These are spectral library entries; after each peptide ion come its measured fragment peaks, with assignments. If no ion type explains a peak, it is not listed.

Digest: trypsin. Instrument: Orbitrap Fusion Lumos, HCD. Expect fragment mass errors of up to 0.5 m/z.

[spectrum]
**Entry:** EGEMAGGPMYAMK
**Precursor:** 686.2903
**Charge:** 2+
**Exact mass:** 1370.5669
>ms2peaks
169.12:11.16 "b2-H2O"
187.14:11.07 "b2"
261.17:5.15 "y2-NH3"
278.21:8.44 "y2"
288.19:3.17 "a3"
298.12:36.40 "b3-H2O"
316.15:35.18 "b3"
349.24:17.43 "y3"
429.21:11.81 "b4-H2O"
430.28:4.28 "b4-H2O M+1"
447.21:3.12 "b4"
463.29:4.99 "y9 2+"
500.25:3.93 "b5-H2O"
512.33:16.31 "y4"
513.38:2.98 "y4 M+1"
518.29:2.90 "b5"
557.27:3.31 "b6-H2O"
614.33:3.75 "b7-H2O"
632.34:4.01 "b7"
740.43:20.10 "y6"
741.40:6.02 "y6 M+1"
779.43:5.71 "y7-H2O"
797.44:23.29 "y7"
798.45:9.00 "y7 M+1"
854.48:100.00 "y8"
855.44:41.63 "y8 M+1"
925.49:74.46 "y9"
926.51:33.01 "y9 M+1"
1056.51:26.81 "y10"
1057.50:13.31 "y10 M+1"
Chance of being right: 0.99

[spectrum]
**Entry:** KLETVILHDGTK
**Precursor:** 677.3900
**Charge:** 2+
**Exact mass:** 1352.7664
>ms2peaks
225.17:7.35 "b2-NH3"
242.23:12.32 "b2"
305.21:28.65 "y3"
353.23:11.16 "b3-H2O"
371.21:13.15 "b3"
403.18:8.76 "y4-NH3"
420.25:25.45 "y4"
454.27:7.01 "b4-H2O"
472.36:7.42 "b4"
525.52:8.23 "b9 2+"
539.28:11.55 "y5-H2O"
543.46:6.70 "a5"
557.33:47.81 "y5"
558.33:12.84 "y5 M+1"
571.42:14.71 "b5"
604.55:10.38 "b11 2+ or y11-H2O 2+"
613.57:14.88 "y11 2+"
652.39:8.81 "y6-H2O"
668.66:54.55 "p-H2O 2+"
670.39:47.61 "y6"
671.36:14.62 "y6 M+1"
684.51:13.58 "b6"
783.48:53.65 "y7"
784.42:15.58 "y7 M+1"
797.60:9.70 "b7"
882.56:27.32 "y8"
883.55:11.60 "y8 M+1"
934.59:14.96 "b8"
935.58:8.52 "b8 M+1"
965.63:7.05 "y9-H2O"
966.54:7.36 "y9-NH3"
983.59:55.11 "y9"
984.59:27.69 "y9 M+1"
1049.65:15.75 "b9"
1050.64:9.01 "b9 M+1"
1094.62:23.69 "y10-H2O"
1095.67:11.72 "y10-H2O M+1"
1112.67:100.00 "y10"
1113.65:49.34 "y10 M+1"
1207.72:10.42 "b11"
1225.73:49.73 "y11"
1226.72:32.14 "y11 M+1"
Chance of being right: 0.99

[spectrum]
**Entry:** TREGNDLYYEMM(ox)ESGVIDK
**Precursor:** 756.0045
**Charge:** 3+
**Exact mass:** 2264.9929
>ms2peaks
262.10:24.07 "y2"
357.21:14.22 "y3-H2O"
375.23:11.72 "y3"
531.35:17.38 "y5"
601.37:11.79 "y6-NH3"
618.45:33.16 "y6"
673.36:100.00 "b6"
674.25:31.47 "b6 M+1"
747.36:50.93 "y7"
786.48:65.64 "b7"
787.48:26.07 "b7 M+1"
894.50:37.84 "y8"
949.47:78.93 "b8"
950.58:35.98 "b8 M+1"
1025.54:13.33 "y9"
1241.55:21.99 "b10"
1242.62:21.60 "b10 M+1"
1317.58:10.50 "y11"
Chance of being right: 0.95

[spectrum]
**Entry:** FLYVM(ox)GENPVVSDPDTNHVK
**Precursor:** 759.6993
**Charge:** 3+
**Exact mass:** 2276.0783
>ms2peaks
233.16:28.27 "a2"
261.15:37.66 "b2"
383.37:10.85 "y3"
405.93:24.64 "y7 2+"
424.30:13.40 "b3"
497.27:12.33 "y4"
598.29:16.89 "y5"
670.44:7.54 "b5"
792.42:8.00 "y7-H2O"
810.45:100.00 "y7"
811.45:37.02 "y7 M+1"
856.47:9.63 "b7"
925.54:20.61 "y8"
953.45:13.14 "b8-NH3"
954.43:8.14 "b8-NH3 M+1"
970.50:64.49 "b8"
971.46:29.33 "b8 M+1"
1012.57:61.58 "y9"
1013.57:27.87 "y9 M+1"
1094.54:8.36 "y10-NH3"
1111.62:55.23 "y10"
1112.56:31.03 "y10 M+1"
1210.59:8.53 "y11"
1307.79:25.73 "y12"
1308.76:10.94 "y12 M+1"
Chance of being right: 0.99

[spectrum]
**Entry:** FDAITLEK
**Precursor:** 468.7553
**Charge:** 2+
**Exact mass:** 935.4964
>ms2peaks
235.36:45.90 "a2"
263.27:54.93 "b2"
276.34:20.72 "y2"
334.28:19.70 "b3"
371.38:2.47 "y3-H2O"
389.41:19.25 "y3"
390.36:4.00 "y3 M+1"
419.38:2.43 "a4"
472.38:2.80 "y4-H2O"
490.45:56.49 "y4"
491.38:14.37 "y4 M+1"
530.41:3.49 "b5-H2O"
585.46:1.84 "y5-H2O"
603.50:29.30 "y5"
604.49:11.24 "y5 M+1"
643.45:3.08 "b6-H2O"
656.52:3.31 "y6-H2O"
674.55:100.00 "y6"
675.45:44.17 "y6 M+1"
771.50:6.67 "y7-H2O"
789.54:94.24 "y7"
Chance of being right: 0.99